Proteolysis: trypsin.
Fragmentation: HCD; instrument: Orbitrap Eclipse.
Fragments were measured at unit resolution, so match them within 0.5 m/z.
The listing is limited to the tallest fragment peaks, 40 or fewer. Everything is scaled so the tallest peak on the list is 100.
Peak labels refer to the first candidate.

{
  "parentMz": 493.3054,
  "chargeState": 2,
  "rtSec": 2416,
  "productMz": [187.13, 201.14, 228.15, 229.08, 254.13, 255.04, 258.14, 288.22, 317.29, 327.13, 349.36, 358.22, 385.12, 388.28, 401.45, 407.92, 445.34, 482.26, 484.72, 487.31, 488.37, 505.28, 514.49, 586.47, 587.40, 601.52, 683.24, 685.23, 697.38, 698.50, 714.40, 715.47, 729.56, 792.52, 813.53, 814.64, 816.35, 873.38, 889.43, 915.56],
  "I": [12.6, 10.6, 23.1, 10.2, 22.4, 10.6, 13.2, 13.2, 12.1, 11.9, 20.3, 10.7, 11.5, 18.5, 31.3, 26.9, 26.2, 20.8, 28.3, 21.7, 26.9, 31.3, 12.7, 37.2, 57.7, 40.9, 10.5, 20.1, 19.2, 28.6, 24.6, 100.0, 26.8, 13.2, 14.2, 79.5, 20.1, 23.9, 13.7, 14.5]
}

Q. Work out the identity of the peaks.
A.
- 401.45: y(3) +LIR
- 514.49: y(4) +L
- 601.52: y(5) +S
- 201.14: b(2) +LS
- 385.12: b(4) +SP
- 288.22: b(3) or y(2)
- 698.50: y(6) or b(7)
- 484.72: precursor-H2O^2+

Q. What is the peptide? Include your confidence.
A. LSSPSLLIR [99%]